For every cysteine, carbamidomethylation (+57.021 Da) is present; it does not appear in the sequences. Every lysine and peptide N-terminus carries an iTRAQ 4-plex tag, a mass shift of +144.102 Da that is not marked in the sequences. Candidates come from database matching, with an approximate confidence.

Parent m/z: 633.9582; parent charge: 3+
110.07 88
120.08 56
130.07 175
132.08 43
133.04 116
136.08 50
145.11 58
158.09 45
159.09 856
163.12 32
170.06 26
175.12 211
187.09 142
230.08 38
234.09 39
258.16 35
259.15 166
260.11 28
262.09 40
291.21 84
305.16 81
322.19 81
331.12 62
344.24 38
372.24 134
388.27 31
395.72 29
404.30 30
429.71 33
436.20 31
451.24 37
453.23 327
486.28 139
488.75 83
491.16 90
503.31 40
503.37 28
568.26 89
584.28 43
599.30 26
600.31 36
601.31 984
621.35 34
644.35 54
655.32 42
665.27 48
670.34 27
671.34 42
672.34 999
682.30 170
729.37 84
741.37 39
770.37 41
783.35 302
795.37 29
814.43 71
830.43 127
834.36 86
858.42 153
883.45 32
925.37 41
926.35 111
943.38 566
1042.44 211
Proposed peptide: NINDAWVCTNDMFR 99%
Chemical formula: C78[13C]3H122N23[15N]O25S2
Theoretical neutral mass: 1898.8525 Da
Matched intensity: 81%
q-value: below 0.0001
Fragment ions:
110.07 88 ?
120.08 56 immonium F
130.07 175 ?
132.08 43 ?
133.04 116 immonium C(cam)
136.08 50 ?
145.11 58 whole tag
158.09 45 y1-17
159.09 856 immonium W
163.12 32 ?
170.06 26 ?
175.12 211 y1
187.09 142 ?
230.08 38 internal ND
234.09 39 internal CT-28
258.16 35 ?
259.15 166 b1
260.11 28 internal VC
262.09 40 internal CT
291.21 84 ?
305.16 81 y2-17
322.19 81 y2
331.12 62 internal TND
344.24 38 a2
372.24 134 b2
388.27 31 ?
395.72 29 ?
404.30 30 ?
429.71 33 ?
436.20 31 y3-17
451.24 37 ?
453.23 327 y3
486.28 139 b3
488.75 83 ?
491.16 90 internal CTND
503.31 40 ?
503.37 28 ?
568.26 89 y4
584.28 43 b4-17
599.30 26 ?
600.31 36 ?
601.31 984 b4
621.35 34 ?
644.35 54 a5
655.32 42 b5-17
665.27 48 y5-17
670.34 27 ?
671.34 42 ?
672.34 999 b5
682.30 170 y5
729.37 84 ?
741.37 39 ?
770.37 41 ?
783.35 302 y6
795.37 29 ?
814.43 71 ?
830.43 127 a6
834.36 86 ?
858.42 153 b6
883.45 32 ?
925.37 41 y7-18
926.35 111 y7-17
943.38 566 y7
1042.44 211 y8

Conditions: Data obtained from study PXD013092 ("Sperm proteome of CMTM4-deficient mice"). The sample derives from Mus musculus. The proteins underwent trypsin digestion. The measurements were made on Q Exactive.